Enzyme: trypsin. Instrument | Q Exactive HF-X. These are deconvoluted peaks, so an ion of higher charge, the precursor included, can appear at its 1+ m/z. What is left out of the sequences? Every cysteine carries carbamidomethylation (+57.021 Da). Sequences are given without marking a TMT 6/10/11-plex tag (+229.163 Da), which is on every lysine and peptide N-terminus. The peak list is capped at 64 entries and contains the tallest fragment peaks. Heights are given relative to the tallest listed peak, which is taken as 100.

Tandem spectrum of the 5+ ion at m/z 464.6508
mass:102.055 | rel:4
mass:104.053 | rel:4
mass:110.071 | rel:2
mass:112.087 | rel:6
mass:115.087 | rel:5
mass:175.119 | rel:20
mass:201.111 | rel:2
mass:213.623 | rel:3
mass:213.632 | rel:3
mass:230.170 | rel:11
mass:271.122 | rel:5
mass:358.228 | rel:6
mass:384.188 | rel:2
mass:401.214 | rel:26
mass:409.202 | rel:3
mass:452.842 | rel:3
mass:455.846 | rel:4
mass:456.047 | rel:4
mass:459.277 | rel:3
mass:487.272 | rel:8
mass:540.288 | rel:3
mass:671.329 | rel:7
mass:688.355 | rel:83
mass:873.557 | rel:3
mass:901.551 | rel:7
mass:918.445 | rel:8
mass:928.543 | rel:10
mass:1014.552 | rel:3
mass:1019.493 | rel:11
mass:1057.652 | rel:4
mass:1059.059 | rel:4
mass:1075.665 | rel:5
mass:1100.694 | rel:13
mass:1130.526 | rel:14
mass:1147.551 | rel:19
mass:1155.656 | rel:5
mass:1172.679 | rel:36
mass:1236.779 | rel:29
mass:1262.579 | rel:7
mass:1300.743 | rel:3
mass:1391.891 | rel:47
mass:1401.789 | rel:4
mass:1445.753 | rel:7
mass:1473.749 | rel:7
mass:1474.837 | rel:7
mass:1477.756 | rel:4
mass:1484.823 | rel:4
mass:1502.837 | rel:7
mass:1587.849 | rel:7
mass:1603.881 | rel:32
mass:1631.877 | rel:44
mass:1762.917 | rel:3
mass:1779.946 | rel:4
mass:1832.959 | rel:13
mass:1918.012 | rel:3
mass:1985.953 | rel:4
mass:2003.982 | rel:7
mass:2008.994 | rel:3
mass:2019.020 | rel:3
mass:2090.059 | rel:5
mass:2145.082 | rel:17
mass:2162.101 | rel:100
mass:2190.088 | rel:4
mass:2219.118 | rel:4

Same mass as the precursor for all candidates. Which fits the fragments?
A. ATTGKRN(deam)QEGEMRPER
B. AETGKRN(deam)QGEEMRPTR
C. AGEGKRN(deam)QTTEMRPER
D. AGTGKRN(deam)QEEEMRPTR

(C)
Tally of matched b and y ions: 11 for A, 5 for B, 21 for C and 8 for D.

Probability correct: 99%
Peak identities: [(102.055, "Imm-E"), (104.053, "Imm-M"), (112.087, "Imm-R-17"), (175.119, "y1"), (201.111, "y3^2"), (230.170, "intact tag"), (358.228, "b2"), (384.188, "y3-17"), (401.214, "y3"), (409.202, "y6^2"), (459.277, "a3"), (487.272, "b3"), (540.288, "y4-17"), (671.329, "y5-17"), (688.355, "y5"), (873.557, "a5"), (901.551, "b5"), (918.445, "y7"), (1019.493, "y8"), (1057.652, "b6"), (1130.526, "y9-17"), (1147.551, "y9"), (1155.656, "b7-17"), (1172.679, "b7"), (1262.579, "y10"), (1300.743, "b8"), (1401.789, "b9"), (1474.837, "a10"), (1484.823, "b10-18"), (1502.837, "b10"), (1603.881, "a11"), (1631.877, "b11"), (1762.917, "b12"), (1832.959, "y13"), (2019.020, "y15")]